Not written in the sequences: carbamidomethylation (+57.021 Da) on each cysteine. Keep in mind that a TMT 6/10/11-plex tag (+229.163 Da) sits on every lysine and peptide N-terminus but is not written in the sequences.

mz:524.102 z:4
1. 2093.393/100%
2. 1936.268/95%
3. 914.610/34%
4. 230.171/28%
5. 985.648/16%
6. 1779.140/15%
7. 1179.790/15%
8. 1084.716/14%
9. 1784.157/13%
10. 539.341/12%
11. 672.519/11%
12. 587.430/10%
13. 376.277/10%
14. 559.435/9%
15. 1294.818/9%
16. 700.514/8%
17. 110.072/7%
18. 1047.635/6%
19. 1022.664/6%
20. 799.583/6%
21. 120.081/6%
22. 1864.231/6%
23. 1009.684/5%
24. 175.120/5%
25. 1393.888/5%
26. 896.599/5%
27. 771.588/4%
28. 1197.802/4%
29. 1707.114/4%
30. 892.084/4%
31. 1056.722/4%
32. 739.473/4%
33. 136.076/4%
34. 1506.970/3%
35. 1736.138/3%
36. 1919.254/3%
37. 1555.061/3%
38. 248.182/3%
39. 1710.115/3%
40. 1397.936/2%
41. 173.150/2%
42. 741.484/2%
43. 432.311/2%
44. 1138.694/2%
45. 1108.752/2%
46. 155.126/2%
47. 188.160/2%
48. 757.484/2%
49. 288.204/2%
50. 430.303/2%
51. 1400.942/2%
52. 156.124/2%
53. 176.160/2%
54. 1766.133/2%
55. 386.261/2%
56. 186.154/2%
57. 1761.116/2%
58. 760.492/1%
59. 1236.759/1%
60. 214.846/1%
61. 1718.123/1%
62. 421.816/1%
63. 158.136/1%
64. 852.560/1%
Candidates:
1. KIVDAVIKYK | 99%
Modified residues: only the fixed ones; Formula: C88[13C]16H177N17[15N]4O22; Share of listed intensity explained: 59%; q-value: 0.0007; Precursor neutral mass: 2092.379 Da; Residues whose order the peaks leave open: none
Marked peaks:
136.08 → immonium Y
230.17 → whole tag
376.28 → y1
539.34 → y2
559.44 → a1
587.43 → b1
672.52 → a2
700.51 → b2
771.59 → a3
799.58 → b3
896.60 → y3
914.61 → b4
985.65 → b5
1009.68 → y4
1056.72 → a6
1084.72 → b6
1108.75 → y5
1179.79 → y6
1197.80 → b7
1294.82 → y7
1393.89 → y8
1506.97 → y9
1555.06 → b8
1718.12 → b9
2093.39 → prec

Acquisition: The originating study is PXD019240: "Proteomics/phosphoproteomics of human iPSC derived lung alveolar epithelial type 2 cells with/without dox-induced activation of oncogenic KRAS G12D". This sample is of Homo sapiens origin. Sample conditions: strain: iPSC line with NKX2-1 GFP and SFTPC tdTomato reporters; material: iPSC-derived alveolar epithelial type 2 cells; genotype: doxycycline-inducible KRAS G12D in AAVS1; extract: whole proteome; tmt mix: doxycycline vs vehicle. Enzymatic digestion was performed using trypsin. For these measurements the instrument was Q Exactive HF-X. Peaks come from MaxQuant's processed lists, in which most multiply charged fragments are given as 1+.